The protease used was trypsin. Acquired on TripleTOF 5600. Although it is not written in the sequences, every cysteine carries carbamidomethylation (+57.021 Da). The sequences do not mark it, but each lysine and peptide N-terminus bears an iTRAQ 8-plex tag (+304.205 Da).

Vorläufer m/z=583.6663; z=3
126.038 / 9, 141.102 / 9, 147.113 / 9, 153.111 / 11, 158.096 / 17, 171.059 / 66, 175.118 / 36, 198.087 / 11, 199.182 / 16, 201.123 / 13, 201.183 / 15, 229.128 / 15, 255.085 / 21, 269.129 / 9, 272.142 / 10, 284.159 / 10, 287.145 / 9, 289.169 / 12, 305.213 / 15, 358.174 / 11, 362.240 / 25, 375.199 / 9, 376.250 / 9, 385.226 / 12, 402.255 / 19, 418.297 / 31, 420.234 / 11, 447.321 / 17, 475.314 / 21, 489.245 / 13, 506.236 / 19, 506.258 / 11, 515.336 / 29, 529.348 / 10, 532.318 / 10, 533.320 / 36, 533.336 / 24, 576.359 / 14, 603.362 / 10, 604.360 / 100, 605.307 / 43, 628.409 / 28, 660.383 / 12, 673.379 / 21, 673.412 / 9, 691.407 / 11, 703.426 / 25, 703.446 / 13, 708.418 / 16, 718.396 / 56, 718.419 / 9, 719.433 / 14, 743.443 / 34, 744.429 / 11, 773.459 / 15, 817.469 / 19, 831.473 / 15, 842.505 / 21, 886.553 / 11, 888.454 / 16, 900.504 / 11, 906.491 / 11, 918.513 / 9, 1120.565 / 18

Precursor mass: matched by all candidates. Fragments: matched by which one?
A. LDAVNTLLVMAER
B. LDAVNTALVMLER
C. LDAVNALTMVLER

It's A: LDAVNTLLVMAER.

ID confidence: 99%
Annotated peaks: 175.12 = y1, 305.21 = intact tag, 358.17 = y3-NH3, 375.20 = y3, 418.30 = b1, 506.24 = y4, 533.32 = b2, 576.36 = a3, 604.36 = b3, 605.31 = y5, 703.43 = b4, 718.40 = y6, 817.47 = b5, 831.47 = y7, 900.50 = b6-H2O, 918.51 = b6